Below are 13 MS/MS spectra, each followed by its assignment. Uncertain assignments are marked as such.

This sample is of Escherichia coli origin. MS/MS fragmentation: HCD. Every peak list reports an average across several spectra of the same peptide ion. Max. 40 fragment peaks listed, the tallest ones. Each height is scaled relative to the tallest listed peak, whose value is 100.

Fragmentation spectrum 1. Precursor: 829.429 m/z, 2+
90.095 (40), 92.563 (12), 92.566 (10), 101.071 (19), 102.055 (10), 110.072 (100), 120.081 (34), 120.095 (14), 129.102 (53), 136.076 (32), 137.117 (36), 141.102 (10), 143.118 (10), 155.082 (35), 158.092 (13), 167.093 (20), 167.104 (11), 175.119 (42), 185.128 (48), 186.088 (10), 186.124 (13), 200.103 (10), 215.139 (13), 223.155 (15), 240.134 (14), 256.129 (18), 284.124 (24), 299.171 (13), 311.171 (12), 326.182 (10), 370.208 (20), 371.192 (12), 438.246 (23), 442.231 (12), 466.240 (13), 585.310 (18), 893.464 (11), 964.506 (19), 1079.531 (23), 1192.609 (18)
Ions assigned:
175.119 y1
893.464 y8
964.506 y9
1079.531 y10
1192.609 y11
466.240 b5
158.092 y1-17
240.134 b3-18
311.171 b4-18
143.118 a2
438.246 a5
102.055 immonium E
110.072 immonium H
Rank 1: GISAHIDAGKTTTTER
ID confidence: fairly high
Calculated monoisotopic mass: 1656.8431 Da | Matched intensity: 36% | Protein: Elongation factor G (fusA, P0A6M8) | Protein's organism: Escherichia coli

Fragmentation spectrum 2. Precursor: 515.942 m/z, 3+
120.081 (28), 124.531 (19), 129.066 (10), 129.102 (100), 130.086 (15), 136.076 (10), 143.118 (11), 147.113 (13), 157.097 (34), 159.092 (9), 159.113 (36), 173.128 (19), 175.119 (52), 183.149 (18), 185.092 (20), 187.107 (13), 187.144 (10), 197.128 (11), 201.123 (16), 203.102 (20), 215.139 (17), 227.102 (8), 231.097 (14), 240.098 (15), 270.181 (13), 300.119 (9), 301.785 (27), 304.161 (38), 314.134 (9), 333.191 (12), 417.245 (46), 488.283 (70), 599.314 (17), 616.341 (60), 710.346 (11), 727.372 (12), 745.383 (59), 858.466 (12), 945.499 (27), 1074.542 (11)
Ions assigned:
175.119 y1
304.161 y2
417.245 y3
488.283 y4
616.341 y5
745.383 y6
858.466 y7
945.499 y8
1074.542 y9
157.097 b2
270.181 b3
599.314 y5-17
727.372 y6-18
129.102 a2
173.128 int SI-28
185.092 int TT-18
187.144 int LT-28
197.128 int LT-18
201.123 int SI
203.102 int TT
215.139 int LT
231.097 int TE
Rank 1: GVLTTESIEQAIER
ID confidence: high
Calculated monoisotopic mass: 1544.8046 Da | Matched intensity: 71% | Protein: 6,7-dimethyl-8-ribityllumazine synthase (ribE, P61714) | Protein's organism: Escherichia coli

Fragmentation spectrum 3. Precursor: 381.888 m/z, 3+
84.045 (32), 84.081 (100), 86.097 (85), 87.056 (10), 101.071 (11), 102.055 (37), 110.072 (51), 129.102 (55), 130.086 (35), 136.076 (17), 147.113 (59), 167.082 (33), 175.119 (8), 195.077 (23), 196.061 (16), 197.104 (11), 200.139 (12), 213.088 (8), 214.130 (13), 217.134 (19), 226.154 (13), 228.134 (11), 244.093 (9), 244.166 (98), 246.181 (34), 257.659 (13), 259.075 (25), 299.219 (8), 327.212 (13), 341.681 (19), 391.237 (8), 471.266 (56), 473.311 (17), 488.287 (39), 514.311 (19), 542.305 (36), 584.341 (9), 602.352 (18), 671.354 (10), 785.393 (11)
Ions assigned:
147.113 y1
246.181 y2
473.311 y4
602.352 y5
214.130 b2
327.212 b3
471.266 b5
542.305 b6
671.354 b7
785.393 b8
129.102 y1-18
130.086 y1-17
584.341 y5-18
197.104 b2-17
299.219 a3
514.311 a6
84.045 immonium E-18
84.081 immonium K-17
86.097 immonium L/I
87.056 immonium N
102.055 immonium E
Rank 1: GRISGAENIVK
ID confidence: high
Calculated monoisotopic mass: 1142.6408 Da | Matched intensity: 61% | Protein: Uncharacterized protein YegR (yegR, P76406) | Protein's organism: Escherichia coli

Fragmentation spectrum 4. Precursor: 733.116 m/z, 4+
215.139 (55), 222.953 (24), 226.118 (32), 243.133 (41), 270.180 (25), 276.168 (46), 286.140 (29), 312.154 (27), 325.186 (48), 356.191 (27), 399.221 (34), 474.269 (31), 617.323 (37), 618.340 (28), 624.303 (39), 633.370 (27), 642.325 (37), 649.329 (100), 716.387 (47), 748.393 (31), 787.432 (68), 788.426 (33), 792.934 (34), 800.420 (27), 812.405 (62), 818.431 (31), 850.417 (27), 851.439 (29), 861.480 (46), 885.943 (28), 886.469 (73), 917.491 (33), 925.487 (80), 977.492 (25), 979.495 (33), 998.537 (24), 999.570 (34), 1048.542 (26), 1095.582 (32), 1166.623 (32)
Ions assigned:
276.168 y2
649.329 y5
748.393 y6
861.480 y7
998.537 y8
270.180 b3
399.221 b4
Rank 1: GVLEVETPC(cam)MSQATVTDIHLVPFETR
ID confidence: fairly high
Calculated monoisotopic mass: 2928.4361 Da | Matched intensity: 20% | Protein: Elongation factor P--(R)-beta-lysine ligase (epmA, P0A8N7) | Protein's organism: Escherichia coli

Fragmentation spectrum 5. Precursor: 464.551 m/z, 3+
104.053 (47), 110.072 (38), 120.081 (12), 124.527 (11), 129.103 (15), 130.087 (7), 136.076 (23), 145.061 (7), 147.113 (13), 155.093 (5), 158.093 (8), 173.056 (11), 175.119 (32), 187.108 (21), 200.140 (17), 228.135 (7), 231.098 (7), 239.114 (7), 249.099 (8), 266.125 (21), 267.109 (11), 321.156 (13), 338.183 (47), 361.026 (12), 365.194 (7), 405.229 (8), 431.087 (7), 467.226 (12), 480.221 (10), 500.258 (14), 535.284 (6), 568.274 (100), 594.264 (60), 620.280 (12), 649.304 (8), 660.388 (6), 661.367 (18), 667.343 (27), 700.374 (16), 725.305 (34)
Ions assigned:
175.119 y1
338.183 y2
467.226 y3
568.274 y4
667.343 y5
266.125 b2
365.194 b3
480.221 b4
594.264 b5
725.305 b6
158.093 y1-17
321.156 y2-17
249.099 b2-17
200.140 int QV-28
228.135 int QV
231.098 int TE
104.053 immonium M
110.072 immonium H
136.076 immonium Y
Rank 1: HQVDNMVTEYR
ID confidence: high
Calculated monoisotopic mass: 1390.6299 Da | Matched intensity: 70% | Protein: Protein TraG (traG, P33790) | Protein's organism: Escherichia coli

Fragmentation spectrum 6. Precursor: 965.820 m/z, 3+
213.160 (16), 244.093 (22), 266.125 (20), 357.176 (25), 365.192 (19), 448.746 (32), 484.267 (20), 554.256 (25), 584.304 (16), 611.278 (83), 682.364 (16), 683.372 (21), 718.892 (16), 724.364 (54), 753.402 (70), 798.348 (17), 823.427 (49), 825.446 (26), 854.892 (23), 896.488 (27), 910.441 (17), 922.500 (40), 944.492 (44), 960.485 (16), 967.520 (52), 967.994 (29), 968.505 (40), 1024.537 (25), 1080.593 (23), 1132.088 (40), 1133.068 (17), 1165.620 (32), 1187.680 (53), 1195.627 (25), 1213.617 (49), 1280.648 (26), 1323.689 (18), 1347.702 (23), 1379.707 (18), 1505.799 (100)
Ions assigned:
1187.680 y10
1379.707 y24^2+
266.125 b3
365.192 b4
798.348 b14^2+
854.892 b15^2+
1213.617 y20-18^2+
1347.702 y24-64^2+
944.492 p-64^3+
Rank 1: HGAVSVM(ox)QYRDDGYLPEALLNYLVR
ID confidence: low

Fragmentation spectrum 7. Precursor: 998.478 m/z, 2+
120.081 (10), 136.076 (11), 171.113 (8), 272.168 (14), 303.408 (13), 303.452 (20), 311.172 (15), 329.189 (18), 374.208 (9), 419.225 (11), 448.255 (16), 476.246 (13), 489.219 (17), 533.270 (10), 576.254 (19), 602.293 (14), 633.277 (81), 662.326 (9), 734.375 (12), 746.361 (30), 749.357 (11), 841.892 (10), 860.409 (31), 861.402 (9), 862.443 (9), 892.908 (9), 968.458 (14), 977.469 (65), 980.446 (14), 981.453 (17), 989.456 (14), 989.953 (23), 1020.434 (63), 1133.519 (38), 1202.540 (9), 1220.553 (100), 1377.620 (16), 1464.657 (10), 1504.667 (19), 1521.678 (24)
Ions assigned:
489.219 y4
576.254 y5
633.277 y6
746.361 y7
860.409 y8
1020.434 y9
1133.519 y10
1220.553 y11
171.113 b2
272.168 b3
329.189 b4
476.246 b5
533.270 b6
1202.540 y11-18
311.172 b4-18
602.293 b7-18
448.255 a5
989.456 p-18^2+
989.953 p-17^2+
419.225 int LTGF
120.081 immonium F
861.402 y8 isotope
Rank 1: GLTGFGSRSLC(cam)NLGSC(cam)GPR
ID confidence: high
Calculated monoisotopic mass: 1994.9415 Da | Matched intensity: 66%

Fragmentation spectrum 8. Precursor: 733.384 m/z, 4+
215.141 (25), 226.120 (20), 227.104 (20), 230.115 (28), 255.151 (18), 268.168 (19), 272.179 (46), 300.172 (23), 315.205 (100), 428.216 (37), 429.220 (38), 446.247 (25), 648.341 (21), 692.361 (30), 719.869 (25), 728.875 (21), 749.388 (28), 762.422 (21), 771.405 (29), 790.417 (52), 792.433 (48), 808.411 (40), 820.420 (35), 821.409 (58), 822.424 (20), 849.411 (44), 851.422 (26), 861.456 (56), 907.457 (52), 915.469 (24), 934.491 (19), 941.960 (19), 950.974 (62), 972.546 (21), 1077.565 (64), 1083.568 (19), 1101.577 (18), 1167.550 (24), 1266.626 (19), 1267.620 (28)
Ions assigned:
648.341 y5
749.388 y6
820.420 y7
907.457 y8
1077.565 y10
821.409 b16^2+
268.168 int PAV
Rank 1: GQPAVGPETKEISPYSIVGLSATWDVTK
ID confidence: low

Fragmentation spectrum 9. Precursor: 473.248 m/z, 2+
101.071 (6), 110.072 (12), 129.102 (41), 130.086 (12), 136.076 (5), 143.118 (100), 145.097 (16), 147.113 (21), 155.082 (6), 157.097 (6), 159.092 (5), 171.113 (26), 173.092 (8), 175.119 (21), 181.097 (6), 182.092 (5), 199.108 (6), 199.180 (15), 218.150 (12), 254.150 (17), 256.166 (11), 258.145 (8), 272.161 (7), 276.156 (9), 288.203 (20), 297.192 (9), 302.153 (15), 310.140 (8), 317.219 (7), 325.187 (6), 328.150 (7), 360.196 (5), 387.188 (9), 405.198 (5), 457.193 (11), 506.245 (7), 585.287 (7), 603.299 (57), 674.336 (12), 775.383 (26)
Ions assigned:
147.113 y1
276.156 y2
405.198 y3
506.245 y4
603.299 y5
302.153 y5^2+
674.336 y6
775.383 y7
171.113 b2
272.161 b3
129.102 y1-18
130.086 y1-17
258.145 y2-18
387.188 y3-18
585.287 y5-18
254.150 b3-18
325.187 b4-18
143.118 a2
145.097 int TA-28
155.082 int TA-18
173.092 int TA
181.097 int PT-18
199.108 int PT
310.140 int PTE-18
328.150 int PTE
457.193 int PTEE
Rank 1: GITAPTEEK
ID confidence: high
Calculated monoisotopic mass: 944.4815 Da | Matched intensity: 76%

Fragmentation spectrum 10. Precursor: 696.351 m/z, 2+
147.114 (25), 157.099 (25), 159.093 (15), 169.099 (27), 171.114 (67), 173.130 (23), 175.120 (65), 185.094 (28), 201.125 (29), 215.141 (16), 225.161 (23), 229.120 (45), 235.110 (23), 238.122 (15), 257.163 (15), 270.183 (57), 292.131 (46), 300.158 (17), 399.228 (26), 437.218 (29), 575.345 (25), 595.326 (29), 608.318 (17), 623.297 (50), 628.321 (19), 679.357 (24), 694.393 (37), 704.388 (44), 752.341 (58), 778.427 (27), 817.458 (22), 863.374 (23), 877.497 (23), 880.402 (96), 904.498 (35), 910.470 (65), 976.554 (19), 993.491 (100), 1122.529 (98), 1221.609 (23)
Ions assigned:
175.120 y1
437.218 y3
623.297 y4
752.341 y5
880.402 y6
993.491 y7
1122.529 y8
1221.609 y9
171.114 b2
270.183 b3
399.228 b4
863.374 y6-17
201.125 int VE-28
229.120 int VE
159.093 immonium W
Rank 1: GLVELQEWFDR
ID confidence: high
Calculated monoisotopic mass: 1390.6881 Da | Matched intensity: 54% | Protein: Type I restriction enzyme EcoKI endonuclease subunit (hsdR, P08956) | Protein's organism: Escherichia coli

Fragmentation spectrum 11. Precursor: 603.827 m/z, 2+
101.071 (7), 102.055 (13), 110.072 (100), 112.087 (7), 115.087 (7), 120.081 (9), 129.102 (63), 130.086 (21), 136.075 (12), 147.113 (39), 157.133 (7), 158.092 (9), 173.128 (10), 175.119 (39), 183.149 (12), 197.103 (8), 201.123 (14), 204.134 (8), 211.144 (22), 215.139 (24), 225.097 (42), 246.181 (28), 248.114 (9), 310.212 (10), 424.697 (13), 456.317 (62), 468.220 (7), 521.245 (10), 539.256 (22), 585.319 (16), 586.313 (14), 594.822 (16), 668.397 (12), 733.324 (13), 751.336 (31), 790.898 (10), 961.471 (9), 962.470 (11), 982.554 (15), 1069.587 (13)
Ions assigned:
147.113 y1
246.181 y2
456.317 y4
668.397 y6
982.554 y10
1069.587 y11
225.097 b2
468.220 b5
539.256 b6
751.336 b8
424.697 b9^2+
961.471 b10
129.102 y1-18
130.086 y1-17
521.245 b6-18
733.324 b8-18
197.103 a2
594.822 p-18^2+
183.149 int PL-28
211.144 int PL
310.212 int PLV
110.072 immonium H
Rank 1: HSATAAPDPLVK
ID confidence: high
Calculated monoisotopic mass: 1205.6404 Da | Matched intensity: 72%

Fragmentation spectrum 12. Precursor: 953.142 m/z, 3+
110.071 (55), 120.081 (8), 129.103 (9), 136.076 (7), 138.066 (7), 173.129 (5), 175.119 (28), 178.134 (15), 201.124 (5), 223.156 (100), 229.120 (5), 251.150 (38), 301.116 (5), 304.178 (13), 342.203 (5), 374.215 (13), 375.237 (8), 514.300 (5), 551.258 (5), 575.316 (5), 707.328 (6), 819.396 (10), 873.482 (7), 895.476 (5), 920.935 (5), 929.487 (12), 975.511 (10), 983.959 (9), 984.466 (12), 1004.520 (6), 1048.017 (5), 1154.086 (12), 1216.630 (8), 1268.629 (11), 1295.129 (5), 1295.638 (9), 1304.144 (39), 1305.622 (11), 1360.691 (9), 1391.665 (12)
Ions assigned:
175.119 y1
375.237 y3
575.316 y5
873.482 y8
1004.520 y9
1391.665 y13
983.959 y18^2+
1048.017 y19^2+
1154.086 y21^2+
1268.629 y24^2+
1304.144 y25^2+
1360.691 y26^2+
251.150 b2
551.258 b6
1295.129 y25-18^2+
1295.638 y25-17^2+
304.178 b3-18
984.466 b19-17^2+
223.156 a2
173.129 int SL-28
201.124 int SL
229.120 int DL
301.116 int AGGD
110.071 immonium H
Rank 1: HIAGGDLVKPIEVDGSNEMGQLAESLR with a sodium ion in place of a proton (+21.982 Da); the site is not settled
ID confidence: fairly high
Protein: Methyl-accepting chemotaxis protein I (tsr, P02942) | Protein's organism: Escherichia coli

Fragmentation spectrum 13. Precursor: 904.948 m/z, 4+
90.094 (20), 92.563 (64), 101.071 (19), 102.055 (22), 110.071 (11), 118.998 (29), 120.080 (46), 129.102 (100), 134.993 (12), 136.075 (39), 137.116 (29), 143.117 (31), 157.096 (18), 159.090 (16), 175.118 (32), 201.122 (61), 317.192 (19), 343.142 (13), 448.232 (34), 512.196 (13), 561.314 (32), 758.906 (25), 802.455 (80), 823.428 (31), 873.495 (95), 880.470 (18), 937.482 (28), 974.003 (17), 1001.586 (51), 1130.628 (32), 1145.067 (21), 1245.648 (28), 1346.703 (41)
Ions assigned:
175.118 y1
317.192 y3
448.232 y4
561.314 y5
802.455 y8
873.495 y9
1001.586 y10
1130.628 y11
1245.648 y12
1346.703 y13
758.906 y15^2+
823.428 y16^2+
937.482 y18^2+
157.096 b2
343.142 b4-18
129.102 a2
101.071 immonium Q
102.055 immonium E
Rank 1: GVCTLEDLAEQGIDDLADIEGLTDEKAGALIMAAR
ID confidence: fairly high
Calculated monoisotopic mass: 3615.7648 Da | Matched intensity: 62% | Protein: Transcription termination/antitermination protein NusA (nusA, P0AFF6) | Protein's organism: Escherichia coli